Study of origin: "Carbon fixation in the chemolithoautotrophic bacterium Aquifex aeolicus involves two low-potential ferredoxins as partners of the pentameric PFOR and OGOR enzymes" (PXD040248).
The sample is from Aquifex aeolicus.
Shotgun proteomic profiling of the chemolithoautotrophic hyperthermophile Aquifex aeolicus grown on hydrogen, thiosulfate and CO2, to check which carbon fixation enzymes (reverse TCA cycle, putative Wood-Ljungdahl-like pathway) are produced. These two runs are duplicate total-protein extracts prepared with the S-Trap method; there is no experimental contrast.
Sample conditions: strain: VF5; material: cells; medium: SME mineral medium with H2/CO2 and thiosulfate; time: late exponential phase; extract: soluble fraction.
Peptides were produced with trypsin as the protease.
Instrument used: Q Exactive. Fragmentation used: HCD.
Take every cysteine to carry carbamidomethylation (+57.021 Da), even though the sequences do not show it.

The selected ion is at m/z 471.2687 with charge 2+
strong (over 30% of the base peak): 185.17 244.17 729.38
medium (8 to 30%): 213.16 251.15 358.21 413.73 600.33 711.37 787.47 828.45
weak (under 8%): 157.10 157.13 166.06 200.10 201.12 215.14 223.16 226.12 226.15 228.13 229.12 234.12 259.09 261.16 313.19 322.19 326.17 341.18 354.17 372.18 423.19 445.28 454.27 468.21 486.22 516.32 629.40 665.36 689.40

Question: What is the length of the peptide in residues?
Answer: The peptide is 8 residues long.

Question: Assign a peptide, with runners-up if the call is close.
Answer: LVEELNPK, probability 99%

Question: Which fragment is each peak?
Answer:
729.38  y6
185.17  a2
244.17  y2
828.45  y7
213.16  b2
600.33  y5
711.37  y6-H2O
358.21  y3
341.18  y3-NH3
259.09  int. EE
226.15  y2-H2O
454.27  y4-NH3
486.22  int. EELN
228.13  int. LN
201.12  int. VE-CO
229.12  int. VE
372.18  int. EEL
354.17  int. EEL-H2O

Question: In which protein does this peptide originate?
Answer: Octoprenyl-diphosphate synthase (ispB, O67044), residues 11 to 18.

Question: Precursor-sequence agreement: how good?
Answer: Calc. m/z 471.2687, error -0.1 ppm.